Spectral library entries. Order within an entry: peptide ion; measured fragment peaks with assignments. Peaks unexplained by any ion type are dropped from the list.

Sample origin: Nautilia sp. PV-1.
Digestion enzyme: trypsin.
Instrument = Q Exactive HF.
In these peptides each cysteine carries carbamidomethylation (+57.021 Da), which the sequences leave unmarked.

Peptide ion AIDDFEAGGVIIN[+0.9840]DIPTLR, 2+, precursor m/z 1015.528
120.081 / 31.7 "F immonium"
157.133 / 21.5 "a_2"
175.119 / 23.4 "y_1"
415.181 / 25.6 "b_4"
486.302 / 78.9 "y_4"
599.386 / 99.2 "y_5"
714.411 / 99.9 "y_6"
829.436 / 99.0 "y_7"
942.523 / 63.4 "y_8"
1055.604 / 98.2 "y_9"
1268.714 / 88.3 "y_12"
1339.751 / 100.0 "y_13"
1468.788 / 23.4 "y_14"
Posterior probability: 99%